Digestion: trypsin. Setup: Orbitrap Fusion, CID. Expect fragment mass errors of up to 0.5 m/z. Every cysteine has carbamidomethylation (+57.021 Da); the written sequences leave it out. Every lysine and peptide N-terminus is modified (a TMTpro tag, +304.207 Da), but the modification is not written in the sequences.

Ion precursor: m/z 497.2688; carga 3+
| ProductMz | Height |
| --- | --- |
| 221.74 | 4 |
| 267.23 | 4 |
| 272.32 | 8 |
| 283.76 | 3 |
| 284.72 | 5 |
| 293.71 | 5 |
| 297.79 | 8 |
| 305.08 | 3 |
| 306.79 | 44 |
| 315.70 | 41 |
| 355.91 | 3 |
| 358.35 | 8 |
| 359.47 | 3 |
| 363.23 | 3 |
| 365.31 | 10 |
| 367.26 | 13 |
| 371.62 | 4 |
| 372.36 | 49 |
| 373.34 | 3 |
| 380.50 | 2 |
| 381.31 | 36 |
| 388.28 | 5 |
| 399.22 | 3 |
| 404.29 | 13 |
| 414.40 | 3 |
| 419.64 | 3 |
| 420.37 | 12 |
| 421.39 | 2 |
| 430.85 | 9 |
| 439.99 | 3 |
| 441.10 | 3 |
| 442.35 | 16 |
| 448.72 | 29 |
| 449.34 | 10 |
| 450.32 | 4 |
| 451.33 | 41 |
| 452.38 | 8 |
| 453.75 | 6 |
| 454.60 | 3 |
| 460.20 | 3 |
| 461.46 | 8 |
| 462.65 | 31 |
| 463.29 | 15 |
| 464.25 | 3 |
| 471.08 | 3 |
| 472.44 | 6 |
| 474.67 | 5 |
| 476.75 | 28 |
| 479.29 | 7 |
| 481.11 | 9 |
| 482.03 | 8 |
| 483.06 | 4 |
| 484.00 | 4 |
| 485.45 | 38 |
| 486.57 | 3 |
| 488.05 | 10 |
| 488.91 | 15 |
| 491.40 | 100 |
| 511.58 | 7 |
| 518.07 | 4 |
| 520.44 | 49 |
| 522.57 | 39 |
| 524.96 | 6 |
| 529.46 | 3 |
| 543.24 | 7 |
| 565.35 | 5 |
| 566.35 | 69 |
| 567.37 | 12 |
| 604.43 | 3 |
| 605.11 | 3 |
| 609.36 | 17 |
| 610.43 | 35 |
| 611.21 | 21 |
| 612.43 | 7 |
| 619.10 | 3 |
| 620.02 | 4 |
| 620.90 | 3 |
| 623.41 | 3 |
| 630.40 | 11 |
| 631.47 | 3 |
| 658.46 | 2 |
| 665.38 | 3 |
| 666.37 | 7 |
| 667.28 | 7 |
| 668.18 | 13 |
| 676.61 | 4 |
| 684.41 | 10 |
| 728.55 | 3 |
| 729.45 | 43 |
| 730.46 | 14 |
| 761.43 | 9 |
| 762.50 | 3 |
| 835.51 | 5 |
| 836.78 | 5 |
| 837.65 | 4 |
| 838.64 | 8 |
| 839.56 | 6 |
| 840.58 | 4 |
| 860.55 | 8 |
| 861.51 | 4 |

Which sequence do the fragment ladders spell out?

The neutral mass calculated from the precursor m/z 497.2688 and charge 3+ is 1488.785 Da.

y series (read from the C-terminus; start 19.018, water plus a proton):
y1 451.33: +432.31 = K(+304.21)
y2 566.35: +115.02 = D
y3 729.45: +163.10 = Y
y4 860.55: +131.10 = M
From: last y ion; to: whole peptide (MH+); difference: 629.24 = a gap that this step does not resolve

Take a proton (1.007) as the start and read the b series from the N-terminus:
b1 442.35: +441.34 = H with the terminal +304.21
b2 543.24: +100.89 = T
b3 630.40: +87.16 = S
b4 761.43: +131.03 = M
Between the last b ion and the whole peptide (MH+ - H2O): 710.35 = a gap that this step does not resolve

Assigned peptide HTSMYDK, theoretical mass 1488.789 Da.

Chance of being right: 99%
Peak annotations:
y1: 451.33
y2: 566.35
y3: 729.45
y3^2: 365.31
y4: 860.55
y4^2: 430.85
b1: 442.35
b2: 543.24
b3: 630.40
b3^2: 315.70
b4: 761.43
b4^2: 381.31
b5^2: 462.65
b6^2: 520.44
b4-18^2: 372.36
parent-18^3: 491.40
y1+i: 452.38
y2+i: 567.37
b3+i: 631.47
y3+i: 730.46
b4+i: 762.50
y4+i: 861.51